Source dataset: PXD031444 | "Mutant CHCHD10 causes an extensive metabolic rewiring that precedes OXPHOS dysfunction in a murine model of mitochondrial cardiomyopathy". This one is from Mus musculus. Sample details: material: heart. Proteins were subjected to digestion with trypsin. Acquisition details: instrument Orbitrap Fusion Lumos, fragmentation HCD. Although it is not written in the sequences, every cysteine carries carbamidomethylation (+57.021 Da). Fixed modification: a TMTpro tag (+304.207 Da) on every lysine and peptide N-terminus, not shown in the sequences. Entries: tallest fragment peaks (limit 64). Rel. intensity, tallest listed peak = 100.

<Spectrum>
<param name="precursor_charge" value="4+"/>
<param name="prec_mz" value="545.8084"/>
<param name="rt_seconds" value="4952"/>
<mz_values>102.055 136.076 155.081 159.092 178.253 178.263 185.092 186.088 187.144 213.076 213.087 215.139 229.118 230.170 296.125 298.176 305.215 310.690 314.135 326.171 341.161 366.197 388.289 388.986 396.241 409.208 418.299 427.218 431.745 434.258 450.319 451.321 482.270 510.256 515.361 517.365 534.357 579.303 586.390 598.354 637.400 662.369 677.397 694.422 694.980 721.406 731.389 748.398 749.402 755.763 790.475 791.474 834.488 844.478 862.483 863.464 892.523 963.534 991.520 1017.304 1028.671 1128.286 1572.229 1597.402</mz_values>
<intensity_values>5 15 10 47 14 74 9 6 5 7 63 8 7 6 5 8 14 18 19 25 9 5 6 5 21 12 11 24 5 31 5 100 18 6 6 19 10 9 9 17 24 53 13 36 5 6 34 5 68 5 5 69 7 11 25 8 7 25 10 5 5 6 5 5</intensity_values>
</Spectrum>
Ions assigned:
* 102.055 = immonium E
* 155.081 = internal-PG
* 159.092 = immonium W
* 185.092 = internal-PD-CO
* 187.144 = internal-IT-CO
* 213.087 = internal-PD
* 215.139 = internal-IT
* 229.118 = internal-LD
* 296.125 = internal-TPD-H2O
* 305.215 = tag ion
* 310.690 = y2-NH3^2
* 314.135 = internal-TPD
* 326.171 = internal-PDI
* 341.161 = internal-PGW
* 396.241 = y4^2
* 427.218 = internal-ITPD
* 434.258 = b1
* 451.321 = y1
* 637.400 = y2
* 662.369 = b3
* 677.397 = y3-NH3
* 694.422 = y3
* 721.406 = a4
* 731.389 = b4-H2O
* 749.402 = b4
* 791.474 = y4
* 834.488 = a5
* 844.478 = b5-H2O
* 862.483 = b5
* 892.523 = y5
* 963.534 = b6
Peptide: ELDSITPDITPGWK (prob. 0.99)
Elemental formula: C87[13C]14H160N18[15N]4O30; Calculated monoisotopic mass: 2179.2022 Da; Precursor mass error: +1.1 ppm; Explained intensity: 70%; Cleavages seen: 10 of 13; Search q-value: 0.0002; Protein: MICOS complex subunit Mic60 (Immt, Q8CAQ8); Protein positions: 371-384; Neutral mass: 2179.204 Da; Order not fixed by the main ion series: L2-D3, P7-I9